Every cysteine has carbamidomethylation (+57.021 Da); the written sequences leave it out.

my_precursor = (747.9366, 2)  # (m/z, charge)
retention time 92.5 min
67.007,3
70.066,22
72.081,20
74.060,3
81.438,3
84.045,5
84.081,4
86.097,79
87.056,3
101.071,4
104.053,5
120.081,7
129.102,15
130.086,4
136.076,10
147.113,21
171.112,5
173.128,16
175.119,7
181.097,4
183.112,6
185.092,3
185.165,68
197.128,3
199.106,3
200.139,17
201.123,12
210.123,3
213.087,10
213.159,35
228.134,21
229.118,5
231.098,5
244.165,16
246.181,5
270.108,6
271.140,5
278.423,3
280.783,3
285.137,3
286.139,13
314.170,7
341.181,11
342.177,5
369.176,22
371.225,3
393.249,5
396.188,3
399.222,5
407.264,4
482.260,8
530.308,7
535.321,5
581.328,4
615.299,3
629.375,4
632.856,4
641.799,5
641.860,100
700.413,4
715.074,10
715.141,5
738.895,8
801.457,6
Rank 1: VIPDGVLTAVHFVK (confident, 99%)
Modifications: none
Share of listed intensity explained: 66%
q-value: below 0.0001
Organism: Cryptococcus neoformans
Measured neutral mass: 1493.859 Da
Order taken from the database: V1-I2, P3-G5
Labelled peaks:
70.066: imm(P)
72.081: imm(V)
74.060: imm(T)
84.081: imm(K-17)
86.097: imm(L/I)
120.081: imm(F)
129.102: y1-18
130.086: y1-17
147.113: y1
171.112: internal AV
185.092: internal PD-28
185.165: a2
213.087: internal PD
213.159: b2
246.181: y2
270.108: internal PDG
369.176: internal PDGV
393.249: y3
482.260: b5
530.308: y4
581.328: b6
629.375: y5
632.856: y12-18(2+)
641.860: y12(2+)
700.413: y6
801.457: y7

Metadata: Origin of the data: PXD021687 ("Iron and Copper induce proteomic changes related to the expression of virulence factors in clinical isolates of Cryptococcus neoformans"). Origin (species): Cryptococcus neoformans VNI. The study asks how combined iron and copper exposure changes the cytoplasmic proteome of two clinical isolates of Cryptococcus neoformans var. grubii VNI with high and low pathogenicity. Each isolate was grown in minimal medium with or without 50 µM iron plus 500 µM copper, in four biological replicates, and the conditions were compared by label-free quantitative proteomics. Peptides were generated by digestion with trypsin. Run on Q Exactive HF.